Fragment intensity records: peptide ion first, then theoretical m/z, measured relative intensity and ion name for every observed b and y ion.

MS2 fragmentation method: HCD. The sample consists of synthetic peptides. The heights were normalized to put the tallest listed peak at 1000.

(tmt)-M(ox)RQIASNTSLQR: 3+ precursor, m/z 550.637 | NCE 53
m/z: 175.119 | I: 1000 y_1
m/z: 267.157 | I: 40 b_2++
m/z: 303.178 | I: 160 y_2
m/z: 331.186 | I: 10 b_3++
m/z: 377.206 | I: 20 b_1
m/z: 416.262 | I: 130 y_3
m/z: 466.763 | I: 20 b_6++
m/z: 503.294 | I: 150 y_4
m/z: 523.784 | I: 20 b_7++
m/z: 533.307 | I: 130 b_2
m/z: 604.341 | I: 100 y_5
m/z: 637.352 | I: 30 y_11++
m/z: 718.384 | I: 70 y_6
m/z: 805.416 | I: 110 y_7
m/z: 876.453 | I: 130 y_8
m/z: 989.537 | I: 40 y_9
m/z: 1117.596 | I: 20 y_10

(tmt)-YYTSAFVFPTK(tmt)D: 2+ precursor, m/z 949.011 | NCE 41
m/z: 393.234 | I: 710 b_1
m/z: 491.303 | I: 200 y_2
m/z: 556.297 | I: 400 b_2
m/z: 592.350 | I: 110 y_3
m/z: 657.345 | I: 350 b_3
m/z: 689.403 | I: 1000 y_4
m/z: 744.377 | I: 570 b_4
m/z: 815.414 | I: 890 b_5
m/z: 836.472 | I: 400 y_5
m/z: 935.540 | I: 140 y_6
m/z: 962.482 | I: 860 b_6
m/z: 1061.551 | I: 350 b_7
m/z: 1082.608 | I: 70 y_7
m/z: 1153.646 | I: 20 y_8
m/z: 1208.619 | I: 100 b_8
m/z: 1240.677 | I: 20 y_9
m/z: 1341.725 | I: 20 y_10

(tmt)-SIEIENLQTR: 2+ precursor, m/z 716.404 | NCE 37
m/z: 175.119 | I: 1000 y_1
m/z: 276.167 | I: 118 y_2
m/z: 317.202 | I: 500 b_1
m/z: 404.225 | I: 88 y_3
m/z: 430.286 | I: 235 b_2
m/z: 517.309 | I: 88 y_4
m/z: 559.329 | I: 706 b_3
m/z: 631.352 | I: 382 y_5
m/z: 672.413 | I: 441 b_4
m/z: 760.395 | I: 147 y_6
m/z: 801.456 | I: 471 b_5
m/z: 873.479 | I: 353 y_7
m/z: 915.498 | I: 647 b_6
m/z: 1002.521 | I: 265 y_8
m/z: 1028.583 | I: 206 b_7
m/z: 1115.605 | I: 294 y_9
m/z: 1156.641 | I: 88 b_8

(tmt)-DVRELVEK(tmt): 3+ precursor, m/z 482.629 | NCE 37
m/z: 300.687 | I: 110 b_3++
m/z: 345.197 | I: 460 b_1
m/z: 365.208 | I: 90 b_4++
m/z: 376.276 | I: 190 y_1
m/z: 421.750 | I: 40 b_5++
m/z: 444.266 | I: 50 b_2
m/z: 471.285 | I: 40 b_6++
m/z: 505.318 | I: 350 y_2
m/z: 535.806 | I: 80 b_7++
m/z: 551.345 | I: 1000 y_7++
m/z: 604.387 | I: 180 y_3
m/z: 717.471 | I: 80 y_4
m/z: 846.513 | I: 40 y_5

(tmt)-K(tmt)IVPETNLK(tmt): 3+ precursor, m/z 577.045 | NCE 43
m/z: 294.218 | I: 970 b_1++
m/z: 350.760 | I: 1000 b_2++
m/z: 376.276 | I: 520 y_1
m/z: 400.294 | I: 590 b_3++
m/z: 448.820 | I: 10 b_4++
m/z: 465.777 | I: 10 y_6++
m/z: 489.360 | I: 220 y_2
m/z: 513.342 | I: 140 b_5++
m/z: 563.865 | I: 50 b_6++
m/z: 587.428 | I: 340 b_1
m/z: 603.403 | I: 150 y_3
m/z: 620.887 | I: 60 b_7++
m/z: 700.512 | I: 170 b_2
m/z: 704.450 | I: 190 y_4
m/z: 799.581 | I: 120 b_3
m/z: 833.493 | I: 70 y_5
m/z: 930.546 | I: 290 y_6
m/z: 1025.676 | I: 10 b_5
m/z: 1029.614 | I: 30 y_7
m/z: 1142.698 | I: 10 y_8
m/z: 1240.767 | I: 10 b_7

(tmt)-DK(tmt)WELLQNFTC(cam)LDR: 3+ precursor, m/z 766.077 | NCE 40
m/z: 175.119 | I: 630 y_1
m/z: 290.146 | I: 50 y_2
m/z: 345.197 | I: 200 b_1
m/z: 351.731 | I: 110 b_2++
m/z: 403.230 | I: 50 y_3
m/z: 444.771 | I: 110 b_3++
m/z: 509.292 | I: 1000 b_4++
m/z: 563.261 | I: 100 y_4
m/z: 565.834 | I: 490 b_5++
m/z: 622.376 | I: 310 b_6++
m/z: 664.308 | I: 110 y_5
m/z: 686.405 | I: 170 b_7++
m/z: 702.455 | I: 50 b_2
m/z: 743.427 | I: 190 b_8++
m/z: 811.377 | I: 120 y_6
m/z: 816.961 | I: 20 b_9++
m/z: 867.485 | I: 20 b_10++
m/z: 888.534 | I: 40 b_3
m/z: 925.420 | I: 210 y_7
m/z: 1017.577 | I: 130 b_4
m/z: 1053.478 | I: 200 y_8
m/z: 1061.556 | I: 40 b_13++
m/z: 1130.661 | I: 80 b_5
m/z: 1166.562 | I: 140 y_9
m/z: 1243.745 | I: 50 b_6
m/z: 1279.646 | I: 110 y_10
m/z: 1408.689 | I: 50 y_11
m/z: 1594.768 | I: 30 y_12

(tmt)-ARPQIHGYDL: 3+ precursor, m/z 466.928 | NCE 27
m/z: 132.102 | I: 314 y_1
m/z: 229.158 | I: 14 b_2++
m/z: 247.129 | I: 400 y_2
m/z: 341.714 | I: 14 b_4++
m/z: 398.256 | I: 71 b_5++
m/z: 410.192 | I: 14 y_3
m/z: 466.785 | I: 471 b_6++
m/z: 495.296 | I: 1000 b_7++
m/z: 576.827 | I: 429 b_8++
m/z: 634.341 | I: 771 b_9++
m/z: 795.504 | I: 14 b_5

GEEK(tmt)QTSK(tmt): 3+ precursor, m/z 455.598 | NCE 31
m/z: 187.071 | I: 529 b_2
m/z: 316.114 | I: 71 b_3
m/z: 337.190 | I: 71 b_4++
m/z: 376.276 | I: 614 y_1
m/z: 401.219 | I: 57 b_5++
m/z: 463.308 | I: 1000 y_2
m/z: 525.340 | I: 271 y_5++
m/z: 564.355 | I: 700 y_3
m/z: 589.861 | I: 186 y_6++
m/z: 673.372 | I: 257 b_4
m/z: 692.414 | I: 200 y_4
m/z: 801.430 | I: 57 b_5

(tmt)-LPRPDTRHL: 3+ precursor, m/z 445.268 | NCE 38
m/z: 132.102 | I: 110 y_1
m/z: 263.658 | I: 60 y_4++
m/z: 269.161 | I: 340 y_2
m/z: 298.708 | I: 490 b_3++
m/z: 343.254 | I: 980 b_1
m/z: 369.698 | I: 80 y_6++
m/z: 404.748 | I: 1000 b_5++
m/z: 425.262 | I: 90 y_3
m/z: 455.271 | I: 120 b_6++
m/z: 496.275 | I: 170 y_8++
m/z: 526.310 | I: 640 y_4
m/z: 533.322 | I: 310 b_7++
m/z: 641.337 | I: 90 y_5
m/z: 738.389 | I: 310 y_6
m/z: 808.488 | I: 70 b_5
m/z: 909.536 | I: 20 b_6

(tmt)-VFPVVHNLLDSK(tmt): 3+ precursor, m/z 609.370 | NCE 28
m/z: 329.239 | I: 50 b_1
m/z: 376.276 | I: 60 y_1
m/z: 454.781 | I: 480 b_6++
m/z: 463.308 | I: 360 y_2
m/z: 476.307 | I: 80 b_2
m/z: 511.803 | I: 1000 b_7++
m/z: 528.306 | I: 310 y_7++
m/z: 568.345 | I: 850 b_8++
m/z: 577.840 | I: 50 y_8++
m/z: 578.335 | I: 580 y_3
m/z: 624.887 | I: 320 b_9++
m/z: 672.428 | I: 190 b_4
m/z: 675.901 | I: 20 y_10++
m/z: 682.400 | I: 260 b_10++
m/z: 691.419 | I: 560 y_4
m/z: 725.916 | I: 30 b_11++
m/z: 749.435 | I: 20 y_11++
m/z: 771.497 | I: 470 b_5
m/z: 804.503 | I: 260 y_5
m/z: 908.556 | I: 30 b_6
m/z: 918.546 | I: 260 y_6
m/z: 1055.605 | I: 30 y_7

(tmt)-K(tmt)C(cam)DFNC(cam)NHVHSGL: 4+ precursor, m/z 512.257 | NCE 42
m/z: 132.102 | I: 200 y_1
m/z: 189.123 | I: 130 y_2
m/z: 276.155 | I: 30 y_3
m/z: 294.218 | I: 60 b_1++
m/z: 325.174 | I: 10 y_6++
m/z: 374.233 | I: 60 b_2++
m/z: 413.214 | I: 100 y_4
m/z: 431.746 | I: 1000 b_3++
m/z: 505.281 | I: 180 b_4++
m/z: 512.248 | I: 70 b_8+++
m/z: 545.271 | I: 10 b_9+++
m/z: 562.302 | I: 290 b_5++
m/z: 587.428 | I: 10 b_1
m/z: 642.318 | I: 150 b_6++
m/z: 699.339 | I: 420 b_7++
m/z: 767.868 | I: 90 b_8++
m/z: 817.403 | I: 10 b_9++
m/z: 862.486 | I: 30 b_3
m/z: 1123.597 | I: 10 b_5
m/z: 1397.671 | I: 30 b_7

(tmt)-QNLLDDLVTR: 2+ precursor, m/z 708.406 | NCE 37
m/z: 175.119 | I: 520 y_1
m/z: 276.167 | I: 90 y_2
m/z: 358.229 | I: 260 b_1
m/z: 375.235 | I: 40 y_3
m/z: 472.272 | I: 270 b_2
m/z: 488.319 | I: 870 y_4
m/z: 585.356 | I: 330 b_3
m/z: 603.346 | I: 670 y_5
m/z: 698.440 | I: 160 b_4
m/z: 718.373 | I: 90 y_6
m/z: 813.467 | I: 420 b_5
m/z: 831.457 | I: 120 y_7
m/z: 928.494 | I: 1000 b_6
m/z: 944.541 | I: 90 y_8
m/z: 1041.578 | I: 400 b_7
m/z: 1058.584 | I: 240 y_9
m/z: 1140.646 | I: 110 b_8
m/z: 1241.694 | I: 140 b_9

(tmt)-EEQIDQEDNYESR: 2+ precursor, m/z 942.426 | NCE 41
m/z: 175.119 | I: 500 y_1
m/z: 262.151 | I: 900 y_2
m/z: 359.213 | I: 640 b_1
m/z: 391.194 | I: 90 y_3
m/z: 488.255 | I: 710 b_2
m/z: 554.257 | I: 150 y_4
m/z: 616.314 | I: 980 b_3
m/z: 668.300 | I: 1000 y_5
m/z: 729.398 | I: 310 b_4
m/z: 783.327 | I: 190 y_6
m/z: 844.425 | I: 660 b_5
m/z: 912.369 | I: 60 y_7
m/z: 972.484 | I: 120 b_6
m/z: 1040.428 | I: 380 y_8
m/z: 1101.526 | I: 50 b_7
m/z: 1155.455 | I: 90 y_9
m/z: 1216.553 | I: 120 b_8
m/z: 1268.539 | I: 50 y_10
m/z: 1330.596 | I: 60 b_9
m/z: 1396.598 | I: 40 y_11
m/z: 1525.640 | I: 40 y_12